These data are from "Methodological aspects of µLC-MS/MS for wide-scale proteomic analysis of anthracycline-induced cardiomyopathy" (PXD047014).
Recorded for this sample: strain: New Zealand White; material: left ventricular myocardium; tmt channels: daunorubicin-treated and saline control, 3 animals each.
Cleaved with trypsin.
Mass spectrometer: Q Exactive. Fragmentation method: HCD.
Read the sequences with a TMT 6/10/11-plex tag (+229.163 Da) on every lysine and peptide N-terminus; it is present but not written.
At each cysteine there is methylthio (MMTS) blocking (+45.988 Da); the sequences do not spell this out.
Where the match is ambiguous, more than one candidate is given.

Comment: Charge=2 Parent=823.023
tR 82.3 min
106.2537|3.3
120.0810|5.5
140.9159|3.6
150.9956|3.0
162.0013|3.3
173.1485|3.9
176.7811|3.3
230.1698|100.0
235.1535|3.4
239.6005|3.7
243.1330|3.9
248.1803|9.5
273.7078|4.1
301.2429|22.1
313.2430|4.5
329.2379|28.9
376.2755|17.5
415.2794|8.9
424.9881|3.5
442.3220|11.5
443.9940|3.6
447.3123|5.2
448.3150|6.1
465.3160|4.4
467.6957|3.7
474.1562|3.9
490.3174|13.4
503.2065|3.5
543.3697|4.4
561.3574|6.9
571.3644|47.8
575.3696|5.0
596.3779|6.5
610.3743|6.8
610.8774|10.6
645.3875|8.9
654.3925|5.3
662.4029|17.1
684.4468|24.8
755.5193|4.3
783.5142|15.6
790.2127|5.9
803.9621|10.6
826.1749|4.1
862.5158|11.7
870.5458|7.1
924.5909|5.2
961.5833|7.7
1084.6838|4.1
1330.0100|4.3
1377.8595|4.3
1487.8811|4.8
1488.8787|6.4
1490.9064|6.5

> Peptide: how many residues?
Residue count: 11.

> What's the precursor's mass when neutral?
1644.031 Da, where the mass equals 2 times (m/z − 1.00728).

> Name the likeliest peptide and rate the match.
VLELVSITANK (near certain)

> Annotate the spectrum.
whole tag (230.1698) | int LE (243.1330) | a1 (301.2429) | b1 (329.2379) | y1 (376.2755) | b2 (442.3220) | y2 (490.3174) | a3 (543.3697) | y3 (561.3574) | b3 (571.3644) | y4 (662.4029) | b4 (684.4468) | a5 (755.5193) | b5 (783.5142) | y6 (862.5158) | b6 (870.5458) | y7 (961.5833) | b8 (1084.6838)

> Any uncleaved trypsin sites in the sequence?
No site was missed.

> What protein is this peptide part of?
Serine hydroxymethyltransferase, mitochondrial (SHMT2, P14519), residues 399 to 409.

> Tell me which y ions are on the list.
y1, y2, y3, y4, y6 and y7.

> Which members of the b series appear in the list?
b1, b2, b3, b4, b5, b6 and b8.